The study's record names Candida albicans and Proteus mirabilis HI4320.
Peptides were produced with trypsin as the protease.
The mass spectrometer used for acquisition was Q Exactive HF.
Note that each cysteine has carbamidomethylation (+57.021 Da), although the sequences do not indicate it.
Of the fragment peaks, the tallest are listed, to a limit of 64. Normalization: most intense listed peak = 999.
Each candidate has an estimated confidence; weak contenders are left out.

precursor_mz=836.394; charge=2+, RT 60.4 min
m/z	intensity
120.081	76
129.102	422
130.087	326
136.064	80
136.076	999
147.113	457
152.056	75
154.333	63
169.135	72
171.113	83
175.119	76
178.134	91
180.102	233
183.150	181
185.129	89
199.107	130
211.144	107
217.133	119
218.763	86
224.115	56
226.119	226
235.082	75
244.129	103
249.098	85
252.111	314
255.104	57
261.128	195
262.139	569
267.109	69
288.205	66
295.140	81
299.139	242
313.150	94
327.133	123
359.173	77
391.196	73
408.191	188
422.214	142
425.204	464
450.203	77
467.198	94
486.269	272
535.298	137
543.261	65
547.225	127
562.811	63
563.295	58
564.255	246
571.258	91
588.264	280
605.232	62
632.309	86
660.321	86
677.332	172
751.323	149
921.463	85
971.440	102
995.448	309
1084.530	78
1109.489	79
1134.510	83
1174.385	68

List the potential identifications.
IPTNHNPFYYYDK
Reliability: 99%

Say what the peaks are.
* 120.08 = Imm-F
* 129.10 = y1-18
* 130.09 = y1-17
* 136.08 = Imm-Y
* 147.11 = y1
* 171.11 = int(PT-28)
* 183.15 = a2
* 199.11 = int(PT)
* 211.14 = b2
* 224.12 = int(NH-28)
* 244.13 = y2-18
* 252.11 = int(NH)
* 262.14 = y2
* 295.14 = int(PTN-18)
* 299.14 = int(YY-28)
* 313.15 = int(PTN)
* 327.13 = int(YY)
* 359.17 = int(NPF)
* 408.19 = int(PFY)
* 425.20 = y3
* 467.20 = int(TNHN)
* 535.30 = a5
* 563.30 = b5
* 564.26 = int(PTNHN)
* 571.26 = int(PFYY)
* 588.26 = y4
* 660.32 = b6-17
* 677.33 = b6
* 751.32 = y5
* 921.46 = b8
* 995.45 = y7
* 1084.53 = b9
* 1109.49 = y8

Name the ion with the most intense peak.
m/z 136.076, ion Imm-Y, the immonium ion of tyrosine.

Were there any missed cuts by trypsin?
It has none.

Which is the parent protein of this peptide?
Plasmid ATP-dependent helicase (PMI2480, B4EWU7, Proteus mirabilis), residues 222 to 234.